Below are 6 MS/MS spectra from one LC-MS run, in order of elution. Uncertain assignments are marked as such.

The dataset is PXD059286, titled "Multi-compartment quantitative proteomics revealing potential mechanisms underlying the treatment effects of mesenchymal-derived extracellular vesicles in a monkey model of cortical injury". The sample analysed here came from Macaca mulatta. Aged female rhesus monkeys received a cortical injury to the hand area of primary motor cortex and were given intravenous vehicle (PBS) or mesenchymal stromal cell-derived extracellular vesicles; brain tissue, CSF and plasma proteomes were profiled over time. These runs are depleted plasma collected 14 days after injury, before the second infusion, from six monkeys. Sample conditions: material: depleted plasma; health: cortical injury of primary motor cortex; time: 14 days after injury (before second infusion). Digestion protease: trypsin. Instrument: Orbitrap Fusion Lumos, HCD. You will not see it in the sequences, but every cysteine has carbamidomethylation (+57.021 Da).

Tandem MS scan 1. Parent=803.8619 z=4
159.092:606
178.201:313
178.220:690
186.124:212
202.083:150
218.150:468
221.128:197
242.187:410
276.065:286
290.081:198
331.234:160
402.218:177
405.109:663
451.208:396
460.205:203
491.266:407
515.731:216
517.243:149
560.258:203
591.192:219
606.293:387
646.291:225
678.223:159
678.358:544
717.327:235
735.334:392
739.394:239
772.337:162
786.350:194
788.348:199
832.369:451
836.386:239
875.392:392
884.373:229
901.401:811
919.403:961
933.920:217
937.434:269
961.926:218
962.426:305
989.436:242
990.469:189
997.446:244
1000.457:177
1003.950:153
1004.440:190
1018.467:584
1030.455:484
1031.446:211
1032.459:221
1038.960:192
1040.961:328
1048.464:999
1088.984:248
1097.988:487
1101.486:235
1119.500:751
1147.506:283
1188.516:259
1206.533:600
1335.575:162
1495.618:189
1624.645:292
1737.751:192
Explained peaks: y2 +AK 218.150, y3 +I 331.234, y4 +C 491.266, y5 +D 606.293, y6 +E 735.334, y7 +T 836.386, y8 +T 937.434, y9 +E[-18.0106] 1048.464, y10 +A 1119.500, y10(2+) 560.258, y11 +S 1206.533, y12 +E 1335.575, y13 +C 1495.618, y14 +E 1624.645, y15 +I 1737.751, y17(2+) +GK 961.926, y18(2+) +A 997.446, y19(2+) +S 1040.961, y20(2+) +N 1097.988, y21(2+) +V 1147.506, b2 +LK 242.187, b3 +C 402.218, b4 +D 517.243, b5 +E 646.291, b6 +W 832.369, b7 +S 919.403, b7(2+) 460.205, b8 +V 1018.467, b17(2+) 1003.950, y6-H2O 717.327, y9-H2O 1030.455, y9-NH3 1031.446, y9-H2O(2+) 515.731, y10-H2O 1101.486, y11-H2O 1188.516, y19-NH3(2+) 1032.459, y20-H2O(2+) 1088.984, b7-H2O 901.401, b8-H2O 1000.457, b18-NH3(2+) 1038.960, a8 990.469, int(GK) 186.124, int(NS) 202.083, int(CD) 276.065, int(EC) 290.081, int(CDE) 405.109, int(CDEW) 591.192, immonium W 159.092, y17(2+) 13C 962.426
ID: LKCDEWSVNSAGKIECESAE[-18.0106]TTEDCIAK [fairly high, 90%]
Calculated monoisotopic mass: 3211.4108 Da | Mass error: +2.4 ppm | Order not fixed by the main ion series: L1-K2, G12-K13, A27-K28

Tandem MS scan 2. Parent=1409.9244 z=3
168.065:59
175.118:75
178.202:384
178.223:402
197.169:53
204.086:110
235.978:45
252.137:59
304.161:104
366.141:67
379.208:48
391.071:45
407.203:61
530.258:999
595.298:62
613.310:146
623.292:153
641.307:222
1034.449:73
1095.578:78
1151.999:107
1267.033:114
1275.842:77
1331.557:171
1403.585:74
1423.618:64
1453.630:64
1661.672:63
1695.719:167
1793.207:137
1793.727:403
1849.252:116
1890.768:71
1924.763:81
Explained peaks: y1 +R 175.118, y2 +E 304.161, y4 +PE 530.258, y11 1453.630, y14 +GQG 1695.719, y16 +ND 1924.763, y30(2+) 1793.207, b6 641.307, y15-NH3 1793.727, b6-H2O 623.292, a6 613.310, p-NH3(3+) 1403.585, int(PATH) 407.203
ID: FSPATHPSEGLEENYCRNPDNDGQGPWCYTTDPEER at M+2 [very low, 35%]; FSPATHPSEGLEENYCRN[+0.9840]PDNDGQGPWCYTTDPEER at M+1 [very low, 10%]; FSPATHPSEGLEEN[+0.9840]YCRNPDNDGQGPWCYTTDPEER at M+1 [very low, 5%]
A deamidated peptide is hard to tell from a heavier isotope of the unmodified one.

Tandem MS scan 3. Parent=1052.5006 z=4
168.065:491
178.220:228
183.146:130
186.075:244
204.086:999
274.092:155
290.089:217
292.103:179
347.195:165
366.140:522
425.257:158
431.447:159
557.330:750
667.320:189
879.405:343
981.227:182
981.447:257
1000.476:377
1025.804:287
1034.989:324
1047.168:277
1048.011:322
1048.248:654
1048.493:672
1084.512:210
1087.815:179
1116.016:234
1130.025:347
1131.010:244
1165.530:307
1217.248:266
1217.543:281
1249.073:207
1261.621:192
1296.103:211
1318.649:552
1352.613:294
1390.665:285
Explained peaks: y3 +AEK 347.195, y5 +PI 557.330, y10 1261.621, y11 +G 1318.649, b15(2+) 879.405, b17(2+) +LE 1000.476, b17(3+) 667.320, b19(2+) +CV 1130.025
ID: IGDTWRRPHETGGYMLECVCLGNGKGEWTCKPIAEK at M+1 [low, 50%]; IGDTWRRPHETGGYMLECVCLGN[+0.9840]GKGEWTCKPIAEK [very low, 10%]
A deamidated peptide is hard to tell from a heavier isotope of the unmodified one.

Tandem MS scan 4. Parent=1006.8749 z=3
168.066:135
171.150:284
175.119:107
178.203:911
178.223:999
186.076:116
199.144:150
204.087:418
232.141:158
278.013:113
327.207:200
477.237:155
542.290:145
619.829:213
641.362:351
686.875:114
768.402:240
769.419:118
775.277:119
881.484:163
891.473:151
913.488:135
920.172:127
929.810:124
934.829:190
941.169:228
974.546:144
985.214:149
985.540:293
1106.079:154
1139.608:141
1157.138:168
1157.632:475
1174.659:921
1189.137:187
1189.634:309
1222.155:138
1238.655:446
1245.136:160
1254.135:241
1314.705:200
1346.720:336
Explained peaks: y1 +R 175.119, y5 477.237, y7 +YK 768.402, y8 +I 881.484, y11 +PM[+15.9949]I 1238.655, y11(2+) 619.829, y22(2+) 1189.137, b2 +VV 199.144, b3 +Q 327.207, b6 +GKE 641.362, b14(2+) 769.419, y11-CH4SO 1174.659, y22-CH4SO(2+) 1157.138, y23-NH3(2+) 1245.136, b13-H2O(2+) 686.875, a2 171.150, p-CH4SO(3+) 985.214, y22-CH4SO(2+) 13C 1157.632, y22(2+) 13C 1189.634
ID: VVQGKEPAHLMSLFGGKPM[+15.9949]IIYKGGTSR at M+1 [fairly high, 85%]; VVQGKEPAHLMSLFGGKP[+15.9949]MIIYKGGTSR at M+1 [very low, 5%]
The peaks do not settle the modification site.
Calculated monoisotopic mass: 3016.5991 Da | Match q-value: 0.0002 | Order not fixed by the main ion series: G4-E6, P7-F14, G15-K17, P18-I20, Y22-K23, G24-S27

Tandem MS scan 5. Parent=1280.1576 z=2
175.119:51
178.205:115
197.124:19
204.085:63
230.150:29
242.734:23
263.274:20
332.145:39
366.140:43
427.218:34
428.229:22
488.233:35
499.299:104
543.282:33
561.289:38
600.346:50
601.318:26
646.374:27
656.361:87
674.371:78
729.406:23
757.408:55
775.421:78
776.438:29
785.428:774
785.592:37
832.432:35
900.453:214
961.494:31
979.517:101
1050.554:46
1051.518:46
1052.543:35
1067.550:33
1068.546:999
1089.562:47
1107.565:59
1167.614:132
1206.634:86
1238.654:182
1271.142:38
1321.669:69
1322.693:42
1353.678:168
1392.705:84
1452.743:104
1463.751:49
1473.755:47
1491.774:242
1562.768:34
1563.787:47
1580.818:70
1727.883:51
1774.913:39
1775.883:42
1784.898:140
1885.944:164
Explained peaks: y1 +R 175.119, y4 +PVQ 499.299, y5 +T 600.346, y7 +GQ 785.428, y8 +N[+0.9840] 900.453, y10 +PA 1068.546, y11 +V 1167.614, y12 +A 1238.654, y13 +D 1353.678, y14 +V 1452.743, y15 +Q 1580.818, y16 +F 1727.883, y17 +G 1784.898, y18 +T 1885.944, y20(2+) +TI 1050.554, b2 +TK 230.150, b5 +TET 561.289, b6 +I 674.371, b7 +T 775.421, b8 +G 832.432, b9 +F 979.517, b10 +Q 1107.565, b11 +V 1206.634, b12 +D 1321.669, b13 +A 1392.705, b14 +V 1491.774, b17 +PAN[+0.9840] 1774.913, y10-NH3 1051.518, y15-NH3 1563.787, b5-H2O 543.282, b6-H2O 656.361, b7-H2O 757.408, b9-H2O 961.494, b10-H2O 1089.562, b14-H2O 1473.755, a6 646.374, p-H2O(2+) 1271.142, int(TET) 332.145
ID: TKTETITGFQVDAVPAN[+0.9840]GQTPVQR [high, 99%]
Calculated monoisotopic mass: 2558.2976 Da | Mass error: +1.2 ppm | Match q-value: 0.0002 | Order not fixed by the main ion series: T1-K2, T3-E4, P15-A16, G18-Q19, P21-Q23

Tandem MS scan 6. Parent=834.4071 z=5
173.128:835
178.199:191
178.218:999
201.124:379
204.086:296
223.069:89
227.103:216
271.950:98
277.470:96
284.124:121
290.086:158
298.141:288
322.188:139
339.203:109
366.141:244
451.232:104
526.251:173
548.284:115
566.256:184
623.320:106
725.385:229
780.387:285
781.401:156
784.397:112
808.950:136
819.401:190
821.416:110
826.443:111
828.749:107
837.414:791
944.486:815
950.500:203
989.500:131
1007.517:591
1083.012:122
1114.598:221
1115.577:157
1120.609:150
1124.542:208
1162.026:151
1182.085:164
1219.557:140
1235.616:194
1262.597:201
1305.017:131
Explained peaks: -
ID: none found